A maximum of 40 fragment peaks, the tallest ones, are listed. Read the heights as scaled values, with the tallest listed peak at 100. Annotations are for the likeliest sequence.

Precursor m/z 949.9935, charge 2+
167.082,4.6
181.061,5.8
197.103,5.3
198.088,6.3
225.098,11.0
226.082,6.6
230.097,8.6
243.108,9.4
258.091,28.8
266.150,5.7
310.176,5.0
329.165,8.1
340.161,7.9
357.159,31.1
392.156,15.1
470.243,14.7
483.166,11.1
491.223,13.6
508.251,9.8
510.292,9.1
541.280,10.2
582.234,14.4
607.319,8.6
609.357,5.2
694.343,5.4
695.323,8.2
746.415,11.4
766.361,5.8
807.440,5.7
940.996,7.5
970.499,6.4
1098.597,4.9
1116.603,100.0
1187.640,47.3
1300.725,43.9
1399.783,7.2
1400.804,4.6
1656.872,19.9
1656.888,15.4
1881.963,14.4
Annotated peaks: {"y2": 310.176, "y4": 510.292, "y5": 609.357, "y6": 746.415, "y10": 1116.603, "y11": 1187.640, "y12": 1300.725, "y13": 1399.783, "y15": 1656.872, "b2": 243.108, "b3": 340.161, "y10-18": 1098.597, "b2-18": 225.098, "b2-17": 226.082, "b4-17": 483.166, "b5-17": 582.234, "b6-17": 695.323, "b7-17": 766.361, "parent-18^2": 940.996, "internal-PC(+57.02)-28": 230.097, "internal-PC(+57.02)": 258.091, "internal-PC(+57.02)V": 357.159, "internal-PC(+57.02)VL": 470.243, "internal-PTTAH": 508.251, "internal-PC(+57.02)VLA": 541.280, "internal-PTTAHV": 607.319}
Suggested sequence: QNPC(+57.02)VLAPTTAHVSLYK
Probability correct: 99%
Competing matches: none
Chemical formula: C84H135N23O25S; Mass error: +0.2 ppm; Intensity explained: 79%; Bonds covered: 10 of 16; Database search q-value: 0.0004; Measured neutral mass: 1897.972 Da

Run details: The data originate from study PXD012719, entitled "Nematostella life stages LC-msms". Biological source: Nematostella vectensis. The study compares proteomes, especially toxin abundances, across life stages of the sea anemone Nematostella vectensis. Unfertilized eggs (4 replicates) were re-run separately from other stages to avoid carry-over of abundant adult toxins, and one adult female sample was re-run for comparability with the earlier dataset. The proteins were cleaved with trypsin. What were the spectra measured on? Q Exactive. Note that fragments of known charge are reported as if singly charged.